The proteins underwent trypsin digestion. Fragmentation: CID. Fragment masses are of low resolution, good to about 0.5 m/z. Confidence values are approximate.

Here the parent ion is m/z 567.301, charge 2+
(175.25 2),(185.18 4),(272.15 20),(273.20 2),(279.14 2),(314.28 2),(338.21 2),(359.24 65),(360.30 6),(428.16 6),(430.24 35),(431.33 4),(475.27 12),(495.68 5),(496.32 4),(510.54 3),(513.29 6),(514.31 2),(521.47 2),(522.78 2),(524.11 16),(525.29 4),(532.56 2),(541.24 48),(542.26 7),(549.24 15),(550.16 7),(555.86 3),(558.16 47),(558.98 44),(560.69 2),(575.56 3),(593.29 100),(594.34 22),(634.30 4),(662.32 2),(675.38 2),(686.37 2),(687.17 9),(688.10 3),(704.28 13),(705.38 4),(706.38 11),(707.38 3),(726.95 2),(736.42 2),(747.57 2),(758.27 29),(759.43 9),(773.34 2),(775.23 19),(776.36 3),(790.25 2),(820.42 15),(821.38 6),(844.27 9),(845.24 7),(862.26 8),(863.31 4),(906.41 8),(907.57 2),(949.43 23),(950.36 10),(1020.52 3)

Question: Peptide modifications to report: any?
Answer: No modifications to list.

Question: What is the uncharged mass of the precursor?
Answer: 1132.587 Da, obtained as 2 × (m/z − 1.00728).

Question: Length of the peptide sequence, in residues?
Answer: 10 residues long.

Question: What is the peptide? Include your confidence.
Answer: IAENIYASPR (0.99)

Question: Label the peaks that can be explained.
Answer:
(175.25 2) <none>,(185.18 4) <b2>,(272.15 20) <y2>,(273.20 2) <none>,(279.14 2) <none>,(314.28 2) <b3>,(338.21 2) <none>,(359.24 65) <y3>,(360.30 6) <y3 isotope>,(428.16 6) <b4>,(430.24 35) <y4>,(431.33 4) <y4 isotope>,(475.27 12) <y8(2+)>,(495.68 5) <none>,(496.32 4) <none>,(510.54 3) <none>,(513.29 6) <a5>,(514.31 2) <none>,(521.47 2) <none>,(522.78 2) <none>,(524.11 16) <none>,(525.29 4) <none>,(532.56 2) <none>,(541.24 48) <b5>,(542.26 7) <b5 isotope>,(549.24 15) <none>,(550.16 7) <none>,(555.86 3) <none>,(558.16 47) <p-H2O(2+)>,(558.98 44) <none>,(560.69 2) <none>,(575.56 3) <none>,(593.29 100) <y5>,(594.34 22) <y5 isotope>,(634.30 4) <none>,(662.32 2) <none>,(675.38 2) <none>,(686.37 2) <b6-H2O>,(687.17 9) <none>,(688.10 3) <none>,(704.28 13) <b6>,(705.38 4) <b6 isotope>,(706.38 11) <y6>,(707.38 3) <y6 isotope>,(726.95 2) <none>,(736.42 2) <none>,(747.57 2) <none>,(758.27 29) <b7-NH3>,(759.43 9) <b7-NH3 isotope>,(773.34 2) <none>,(775.23 19) <none>,(776.36 3) <none>,(790.25 2) <none>,(820.42 15) <y7>,(821.38 6) <y7 isotope>,(844.27 9) <none>,(845.24 7) <none>,(862.26 8) <none>,(863.31 4) <none>,(906.41 8) <none>,(907.57 2) <none>,(949.43 23) <y8>,(950.36 10) <y8 isotope>,(1020.52 3) <y9>

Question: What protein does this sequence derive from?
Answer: Uridine kinase (SAMN02745229_01534, A0A1M5YJ35, Butyrivibrio fibrisolvens), residues 277 to 286.

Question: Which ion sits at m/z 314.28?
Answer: For m/z 314.28, the assignment is b3: the first 3 residues (IAE), charge 1+.

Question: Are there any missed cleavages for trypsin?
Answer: The peptide contains none.

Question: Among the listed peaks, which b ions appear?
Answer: b2, b3, b4, b5 and b6.